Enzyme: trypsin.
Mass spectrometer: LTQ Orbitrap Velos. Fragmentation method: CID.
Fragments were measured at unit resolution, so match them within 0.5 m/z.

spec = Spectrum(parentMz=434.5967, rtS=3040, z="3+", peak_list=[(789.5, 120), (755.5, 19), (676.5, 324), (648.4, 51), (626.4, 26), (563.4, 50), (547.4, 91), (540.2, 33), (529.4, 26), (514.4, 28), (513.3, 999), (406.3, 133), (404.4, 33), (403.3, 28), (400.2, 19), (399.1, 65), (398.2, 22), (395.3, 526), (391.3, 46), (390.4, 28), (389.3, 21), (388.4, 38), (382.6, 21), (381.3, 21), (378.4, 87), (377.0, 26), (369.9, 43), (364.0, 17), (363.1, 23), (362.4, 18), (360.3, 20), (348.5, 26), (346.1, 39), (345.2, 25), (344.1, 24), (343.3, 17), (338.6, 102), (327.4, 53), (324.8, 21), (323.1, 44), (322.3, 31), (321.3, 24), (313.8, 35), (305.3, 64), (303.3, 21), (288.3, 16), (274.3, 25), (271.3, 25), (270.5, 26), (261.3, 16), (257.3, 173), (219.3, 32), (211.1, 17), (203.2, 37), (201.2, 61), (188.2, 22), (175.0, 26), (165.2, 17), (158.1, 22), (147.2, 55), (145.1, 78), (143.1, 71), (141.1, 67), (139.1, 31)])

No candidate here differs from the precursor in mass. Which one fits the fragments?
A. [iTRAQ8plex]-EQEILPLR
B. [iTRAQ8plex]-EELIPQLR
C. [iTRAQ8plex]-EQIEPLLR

Option B. Counting the matched b and y ions gives 3 for A, 11 for B and 5 for C.

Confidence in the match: 95%
Assigned peaks: 175.0 = y1 | 257.3 = y4++ | 313.8 = y5++ | 338.6 = b3++ | 395.3 = b4++ | 406.3 = a1 | 513.3 = y4 | 514.4 = y4 isotope | 563.4 = b2 | 626.4 = y5 | 648.4 = a3 | 676.5 = b3 | 789.5 = b4